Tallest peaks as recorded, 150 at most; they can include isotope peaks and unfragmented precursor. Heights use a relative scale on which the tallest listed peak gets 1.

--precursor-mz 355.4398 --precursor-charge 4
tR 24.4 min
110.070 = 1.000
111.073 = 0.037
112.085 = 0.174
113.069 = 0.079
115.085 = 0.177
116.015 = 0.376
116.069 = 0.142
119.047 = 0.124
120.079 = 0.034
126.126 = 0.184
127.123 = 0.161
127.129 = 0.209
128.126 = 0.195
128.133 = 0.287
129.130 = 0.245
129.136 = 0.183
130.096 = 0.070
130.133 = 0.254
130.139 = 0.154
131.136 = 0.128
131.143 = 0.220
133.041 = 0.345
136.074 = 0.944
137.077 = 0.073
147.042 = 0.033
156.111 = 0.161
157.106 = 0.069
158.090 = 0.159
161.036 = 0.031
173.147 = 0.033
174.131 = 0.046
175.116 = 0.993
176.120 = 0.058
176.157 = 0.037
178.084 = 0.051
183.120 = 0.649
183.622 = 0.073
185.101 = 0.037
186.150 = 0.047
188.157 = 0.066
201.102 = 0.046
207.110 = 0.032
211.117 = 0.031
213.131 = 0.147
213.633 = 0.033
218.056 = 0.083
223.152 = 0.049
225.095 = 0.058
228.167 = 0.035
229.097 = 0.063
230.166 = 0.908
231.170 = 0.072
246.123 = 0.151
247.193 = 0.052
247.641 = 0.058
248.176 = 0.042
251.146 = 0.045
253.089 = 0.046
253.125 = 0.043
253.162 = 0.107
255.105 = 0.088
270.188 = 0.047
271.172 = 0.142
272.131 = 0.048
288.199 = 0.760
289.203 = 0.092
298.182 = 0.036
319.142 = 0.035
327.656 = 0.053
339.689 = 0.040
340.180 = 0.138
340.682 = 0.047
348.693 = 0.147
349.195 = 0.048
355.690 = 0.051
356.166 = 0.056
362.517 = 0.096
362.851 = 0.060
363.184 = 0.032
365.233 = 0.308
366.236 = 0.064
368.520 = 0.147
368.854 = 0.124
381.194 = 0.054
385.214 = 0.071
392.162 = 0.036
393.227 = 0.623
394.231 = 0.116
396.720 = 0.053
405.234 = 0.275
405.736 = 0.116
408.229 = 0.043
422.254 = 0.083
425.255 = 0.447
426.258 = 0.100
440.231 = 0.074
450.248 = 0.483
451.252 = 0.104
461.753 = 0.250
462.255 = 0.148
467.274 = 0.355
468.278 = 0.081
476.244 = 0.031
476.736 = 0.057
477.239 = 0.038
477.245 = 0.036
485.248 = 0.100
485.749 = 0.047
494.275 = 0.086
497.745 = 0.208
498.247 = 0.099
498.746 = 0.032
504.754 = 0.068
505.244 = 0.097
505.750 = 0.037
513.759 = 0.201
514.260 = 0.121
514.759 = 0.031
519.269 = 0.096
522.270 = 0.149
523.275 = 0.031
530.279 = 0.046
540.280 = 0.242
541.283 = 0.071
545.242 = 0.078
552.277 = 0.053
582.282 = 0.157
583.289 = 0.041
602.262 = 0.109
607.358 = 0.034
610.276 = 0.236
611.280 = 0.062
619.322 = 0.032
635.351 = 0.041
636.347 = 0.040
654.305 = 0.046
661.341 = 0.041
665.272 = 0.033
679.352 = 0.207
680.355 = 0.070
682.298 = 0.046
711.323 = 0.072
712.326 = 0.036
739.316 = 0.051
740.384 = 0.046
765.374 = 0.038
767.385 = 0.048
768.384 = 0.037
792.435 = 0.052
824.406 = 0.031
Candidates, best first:
  [TMT6plex]-YGC[Carbamidomethyl]IRDHLR	99%
Mods: a TMT 6/10/11-plex tag on the N-terminus and carbamidomethylation on C3; Bonds covered: 8 of 8; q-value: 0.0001; Order not shown by the fragments: none
Assignments: 175.116 (y1 +R), 288.199 (y2 +L), 425.255 (y3 +H), 213.131 (y3(2+)), 540.280 (y4 +D), 348.693 (y5(2+) +R), 405.234 (y6(2+) +I), 485.248 (y7(2+) +C[Carbamidomethyl]), 513.759 (y8(2+) +G), 393.227 (b1 +[TMT6plex]-Y), 450.248 (b2 +G), 610.276 (b3 +C[Carbamidomethyl]), 440.231 (b5(2+) +IR), 497.745 (b6(2+) +D), 157.106 (y1-H2O), 158.090 (y1-NH3), 270.188 (y2-H2O), 271.172 (y2-NH3), 408.229 (y3-NH3), 522.270 (y4-H2O), 679.352 (y5-NH3), 339.689 (y5-H2O(2+)), 340.180 (y5-NH3(2+)), 792.435 (y6-NH3), 396.720 (y6-NH3(2+)), 476.244 (y7-H2O(2+)), 476.736 (y7-NH3(2+)), 504.754 (y8-H2O(2+)), 505.244 (y8-NH3(2+)), 365.233 (a1), 422.254 (a2), 582.282 (a3), 218.056 (internal GC[Carbamidomethyl]), 223.152 (internal HL-CO), 225.095 (internal DH-CO), 251.146 (internal HL), 253.089 (internal DH), 272.131 (internal RD), 385.214 (internal IRD), 545.242 (internal C[Carbamidomethyl]IRD), 110.070 (imm H), 112.085 (imm R-NH3), 133.041 (imm C(cam)), 136.074 (imm Y), 230.166 (whole tag), 126.126 (reporter), 127.123 (reporter), 127.129 (reporter), 128.126 (reporter), 128.133 (reporter), 129.130 (reporter), 129.136 (reporter), 130.133 (reporter), 130.139 (reporter), 131.136 (reporter), 131.143 (reporter), 111.073 (imm H isotope), 137.077 (imm Y isotope), 176.120 (y1 isotope), 213.633 (y3(2+) isotope), 231.170 (whole tag isotope), 289.203 (y2 isotope), 340.682 (y5-NH3(2+) isotope), 349.195 (y5(2+) isotope), 366.236 (a1 isotope), 394.231 (b1 isotope), 405.736 (y6(2+) isotope), 426.258 (y3 isotope), 451.252 (b2 isotope), 477.239 (y7-NH3(2+) isotope), 485.749 (y7(2+) isotope), 498.247 (b6(2+) isotope), 498.746 (b6(2+) 2nd isotope), 505.750 (y8-NH3(2+) isotope), 514.260 (y8(2+) isotope), 514.759 (y8(2+) 2nd isotope), 523.275 (y4-H2O isotope), 541.283 (y4 isotope), 583.289 (a3 isotope), 611.280 (b3 isotope), 680.355 (y5-NH3 isotope)

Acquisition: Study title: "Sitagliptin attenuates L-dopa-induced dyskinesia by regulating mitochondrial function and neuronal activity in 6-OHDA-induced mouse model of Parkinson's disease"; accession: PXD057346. Sample: Mus musculus. Conditions of this sample: run type: fraction series; material: striatum; mixed conditions: vehicle + L-dopa and sitagliptin + L-dopa; fraction: fraction 01. Peptides were generated by digestion with trypsin. MS/MS on Orbitrap Exploris 240, fragmentation by HCD.